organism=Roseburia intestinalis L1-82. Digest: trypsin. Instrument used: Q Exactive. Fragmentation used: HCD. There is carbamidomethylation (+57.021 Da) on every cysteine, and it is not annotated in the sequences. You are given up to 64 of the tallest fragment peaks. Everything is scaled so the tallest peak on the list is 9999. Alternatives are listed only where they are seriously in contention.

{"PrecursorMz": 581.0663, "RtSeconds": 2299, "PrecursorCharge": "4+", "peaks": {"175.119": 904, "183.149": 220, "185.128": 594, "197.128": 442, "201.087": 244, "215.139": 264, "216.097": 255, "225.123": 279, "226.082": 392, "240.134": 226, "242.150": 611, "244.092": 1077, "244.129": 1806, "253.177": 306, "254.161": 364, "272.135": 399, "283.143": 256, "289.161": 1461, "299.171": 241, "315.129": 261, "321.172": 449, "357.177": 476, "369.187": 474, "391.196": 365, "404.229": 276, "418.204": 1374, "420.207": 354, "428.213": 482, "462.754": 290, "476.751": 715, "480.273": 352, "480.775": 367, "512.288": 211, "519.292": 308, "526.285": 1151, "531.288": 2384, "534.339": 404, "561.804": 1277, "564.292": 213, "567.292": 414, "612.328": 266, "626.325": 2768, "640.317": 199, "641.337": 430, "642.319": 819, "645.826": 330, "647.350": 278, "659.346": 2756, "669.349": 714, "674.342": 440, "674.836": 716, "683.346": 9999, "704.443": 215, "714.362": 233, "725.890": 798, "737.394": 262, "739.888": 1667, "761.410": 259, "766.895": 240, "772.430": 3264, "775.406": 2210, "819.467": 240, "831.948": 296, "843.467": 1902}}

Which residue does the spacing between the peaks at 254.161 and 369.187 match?
Gap of 115.026 observed, consistent with residue mass 115.027 for aspartate (D).

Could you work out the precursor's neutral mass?
2320.236 Da, the result of (m/z minus 1.00728) times 4.

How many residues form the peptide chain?
It has 20 residues.

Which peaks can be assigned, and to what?
175.119 = y1; 185.128 = internal IA; 201.087 = internal AE; 216.097 = internal EN-CO; 226.082 = internal EN-H2O; 242.150 = internal QL; 244.092 = internal EN; 254.161 = b2; 272.135 = y2-NH3; 289.161 = y2; 299.171 = internal NIA; 315.129 = internal DAQ; 321.172 = y5-H2O++; 357.177 = internal ENI; 369.187 = b3; 418.204 = y3; 420.207 = b7++; 428.213 = internal DAQL; 476.751 = b8++; 526.285 = b9++; 531.288 = y4; 561.804 = b10++; 626.325 = b11++; 640.317 = b5; 641.337 = y5-H2O; 642.319 = y5-NH3; 659.346 = y5; 674.342 = b12-H2O++; 674.836 = b12-NH3++; 683.346 = b12++; 739.888 = b13++; 766.895 = b14-NH3++; 772.430 = y6; 775.406 = b14++; 831.948 = b15++; 843.467 = y7

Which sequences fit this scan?
RPDRDAQLVAENIALQLENR [0.99]

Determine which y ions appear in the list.
y1, y2, y3, y4, y5, y6 and y7.

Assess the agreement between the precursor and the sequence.
Using the theoretical m/z of 581.0635, one obtains an error of +4.9 ppm.

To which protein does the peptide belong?
Small ribosomal subunit protein uS3 (rpsC, C7GCZ9), residues 107 to 126.

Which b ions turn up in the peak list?
b2, b3, b5, b7, b8, b9, b10, b11, b12, b13, b14 and b15.